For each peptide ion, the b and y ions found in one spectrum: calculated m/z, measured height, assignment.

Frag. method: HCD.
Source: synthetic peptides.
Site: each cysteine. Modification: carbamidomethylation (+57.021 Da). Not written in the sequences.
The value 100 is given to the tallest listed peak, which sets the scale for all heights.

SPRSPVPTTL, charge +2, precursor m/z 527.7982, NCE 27
624.346 ... 100% [b6], 431.250 ... 41% [y4], 233.150 ... 23% [y2], 822.447 ... 23% [b8], 462.251 ... 15% [b9++], 361.203 ... 7% [b7++], 411.727 ... 6% [b8++], 923.495 ... 6% [b9],
132.102 ... 4% [y1], 312.677 ... 1% [b6++], 334.197 ... 1% [y3]

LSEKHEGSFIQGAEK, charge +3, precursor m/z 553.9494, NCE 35
404.214 ... 100% [y4], 773.878 ... 100% [y14++], 601.794 ... 72% [y11++], 936.479 ... 68% [y9], 532.273 ... 66% [y5], 645.357 ... 55% [y6], 1065.521 ... 53% [y10], 147.113 ... 51% [y1],
1202.580 ... 36% [y11], 276.155 ... 34% [y2], 1015.484 ... 33% [b9], 665.841 ... 26% [y12++], 792.425 ... 24% [y7], 201.123 ... 21% [b2], 730.362 ... 19% [y13++], 347.193 ... 18% [y3],
508.246 ... 18% [b9++], 879.457 ... 18% [y8], 868.416 ... 15% [b8], 533.264 ... 13% [y10++], 434.712 ... 11% [b8++], 657.328 ... 10% [b12++], 391.196 ... 8% [b7++], 781.384 ... 8% [b7],
1128.568 ... 7% [b10], 564.788 ... 6% [b10++], 595.320 ... 6% [b5], 724.362 ... 4% [b6], 266.640 ... 2% [y5++], 323.182 ... 2% [y6++], 362.685 ... 2% [b6++], 396.716 ... 2% [y7++],
468.743 ... 2% [y9++]

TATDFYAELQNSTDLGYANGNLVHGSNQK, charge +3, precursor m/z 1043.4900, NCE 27
1215.586 ... 100% [y23++], 1297.118 ... 67% [y24++], 1115.546 ... 65% [y21++], 1180.067 ... 65% [y22++], 994.975 ... 53% [y19++], 670.327 ... 47% [y6], 173.092 ... 46% [b2], 1059.004 ... 42% [y20++],
533.268 ... 36% [y5], 389.167 ... 29% [b4], 536.235 ... 26% [b5], 1458.708 ... 23% [y14], 1167.587 ... 20% [y11], 1238.624 ... 20% [y12], 1370.652 ... 20% [y25++], 699.298 ... 18% [b6],
729.858 ... 17% [y14++], 937.953 ... 16% [y18++], 1053.544 ... 16% [y10], 1478.689 ... 15% [y27++], 769.395 ... 14% [y7], 786.400 ... 14% [y15++], 619.815 ... 13% [y12++], 770.336 ... 13% [b7],
899.378 ... 13% [b8], 1428.165 ... 13% [y26++], 274.140 ... 12% [b3], 894.437 ... 11% [y17++], 1571.792 ... 11% [y15], 584.297 ... 9% [y11++], 843.913 ... 9% [y16++], 1012.462 ... 9% [b9],
1401.687 ... 7% [y13], 476.246 ... 6% [y4], 701.347 ... 6% [y13++], 389.214 ... 4% [y3], 882.479 ... 4% [y8], 996.522 ... 4% [y9], 1686.819 ... 4% [y16], 275.171 ... 3% [y2],
335.667 ... 3% [y6++], 527.275 ... 3% [y10++], 1140.521 ... 3% [b10], 1787.867 ... 3% [y17], 147.113 ... 2% [y1], 498.765 ... 2% [y9++], 1874.899 ... 2% [y18], 1988.942 ... 2% [y19],
441.743 ... 1% [y8++], 1254.564 ... 1% [b11], 1341.596 ... 1% [b12]

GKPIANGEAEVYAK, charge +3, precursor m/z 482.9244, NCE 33
680.361 ... 100% [y6], 381.213 ... 75% [y3], 480.282 ... 72% [y4], 218.150 ... 54% [y2], 609.324 ... 54% [y5], 186.124 ... 50% [b2], 147.113 ... 31% [y1], 467.298 ... 16% [b5],
866.425 ... 14% [y8], 638.362 ... 12% [b7], 396.261 ... 11% [b4], 809.404 ... 9% [y7], 767.405 ... 8% [b8], 1051.505 ... 6% [y10], 283.176 ... 5% [b3], 581.341 ... 5% [b6],
631.325 ... 5% [y12++], 838.442 ... 4% [b9], 340.684 ... 3% [y6++], 967.484 ... 3% [b10], 980.468 ... 3% [y9], 234.152 ... 2% [b5++], 291.174 ... 2% [b6++], 319.685 ... 2% [b7++],
240.644 ... 1% [y4++]

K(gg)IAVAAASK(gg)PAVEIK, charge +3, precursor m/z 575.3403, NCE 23
656.398 ... 100% [y6], 534.812 ... 32% [b9++], 493.287 ... 29% [y8++], 739.446 ... 29% [b7], 668.409 ... 25% [b6], 684.896 ... 22% [y13++], 328.703 ... 16% [y6++], 528.806 ... 12% [y9++],
260.197 ... 11% [y2], 732.912 ... 11% [b13++], 826.478 ... 11% [b8], 356.229 ... 10% [b2], 985.568 ... 10% [y8], 449.771 ... 9% [y7++], 597.372 ... 9% [b5], 147.113 ... 8% [y1],
898.536 ... 8% [y7], 1068.616 ... 7% [b9], 389.239 ... 6% [y3], 789.454 ... 6% [b14++], 599.843 ... 5% [y11++], 334.708 ... 4% [b6++], 427.266 ... 4% [b3], 649.377 ... 4% [y12++],
1056.605 ... 4% [y9], 370.227 ... 3% [b7++], 559.345 ... 3% [y5]

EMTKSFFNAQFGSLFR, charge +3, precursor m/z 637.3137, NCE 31
726.393 ... 100% [y6], 579.325 ... 92% [y5], 854.452 ... 32% [y7], 925.489 ... 14% [y8], 522.303 ... 13% [y4], 175.119 ... 10% [y1], 322.187 ... 9% [y2], 435.271 ... 7% [y3],
871.402 ... 6% [b7], 363.700 ... 5% [y6++], 261.090 ... 4% [b2], 825.425 ... 4% [y14++], 985.445 ... 4% [b8], 1056.482 ... 2% [b9], 667.338 ... 1% [y11++]

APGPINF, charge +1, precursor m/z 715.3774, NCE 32
644.340 ... 100% [y6], 436.255 ... 64% [b5], 547.287 ... 56% [y5], 166.086 ... 51% [y1], 490.266 ... 51% [y4], 280.129 ... 36% [y2], 550.298 ... 34% [b6], 169.097 ... 22% [b2],
323.171 ... 12% [b4]

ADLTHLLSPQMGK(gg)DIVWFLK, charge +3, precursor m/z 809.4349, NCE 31
851.462 ... 100% [b8], 764.430 ... 81% [b7], 788.421 ... 70% [y12++], 1219.683 ... 65% [y9], 920.524 ... 64% [y7], 593.345 ... 53% [y4], 1076.573 ... 53% [b10], 675.866 ... 43% [y10++],
651.346 ... 41% [b6], 407.265 ... 38% [y3], 831.937 ... 36% [y13++], 692.413 ... 34% [y5], 147.113 ... 31% [y1], 1013.551 ... 31% [y16++], 260.197 ... 27% [y2], 805.497 ... 26% [y6],
538.262 ... 25% [b5], 1350.724 ... 23% [y10], 610.345 ... 22% [y9++], 1207.614 ... 22% [b11], 581.835 ... 20% [y8++], 811.404 ... 16% [b14++], 1162.662 ... 16% [y8], 538.790 ... 15% [b10++],
300.155 ... 12% [b3], 401.203 ... 11% [b4], 1264.635 ... 11% [b12], 474.761 ... 10% [b9++]

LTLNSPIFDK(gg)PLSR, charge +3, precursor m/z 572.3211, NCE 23
750.912 ... 100% [y12++], 801.436 ... 39% [y13++], 694.370 ... 37% [y11++], 215.139 ... 33% [b2], 472.288 ... 26% [y4], 593.833 ... 26% [y9++], 637.349 ... 20% [y10++], 488.764 ... 12% [y7++],
976.521 ... 9% [y7], 357.716 ... 8% [y5++], 415.230 ... 6% [y6++], 829.453 ... 6% [y6], 236.648 ... 5% [y4++], 714.426 ... 5% [y5], 1186.658 ... 5% [y9], 529.298 ... 4% [b5],
739.435 ... 4% [b7], 442.266 ... 3% [b4], 622.338 ... 3% [b10++], 175.119 ... 2% [y1], 626.351 ... 2% [b6], 1001.530 ... 2% [b9], 1089.605 ... 1% [y8], 1243.668 ... 1% [b10]

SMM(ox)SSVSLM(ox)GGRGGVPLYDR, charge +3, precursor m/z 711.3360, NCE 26
883.946 ... 100% [y17++], 747.380 ... 71% [y14++], 957.464 ... 51% [y18++], 840.430 ... 50% [y16++], 796.914 ... 42% [y15++], 366.115 ... 13% [b3], 219.080 ... 12% [b2], 647.322 ... 11% [y12++],
663.346 ... 11% [y5], 703.864 ... 11% [y13++], 175.119 ... 9% [y1], 573.804 ... 7% [y11++], 332.177 ... 3% [y5++], 453.147 ... 3% [b4]

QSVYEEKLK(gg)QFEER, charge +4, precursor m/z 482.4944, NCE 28
580.273 ... 100% [y4], 433.204 ... 81% [y3], 660.849 ... 71% [y9++], 538.270 ... 56% [y11+++], 725.370 ... 54% [y10++], 806.902 ... 52% [y11++], 708.331 ... 36% [y5], 304.162 ... 31% [y2],
596.328 ... 30% [y8++], 175.119 ... 19% [y1], 483.916 ... 17% [y10+++], 475.738 ... 14% [y6++], 532.280 ... 14% [y7++], 290.640 ... 8% [y4++], 216.098 ... 5% [b2], 950.469 ... 5% [y6],
315.166 ... 4% [b3], 1063.553 ... 4% [y7], 355.189 ... 3% [y7+++], 489.251 ... 3% [b8++]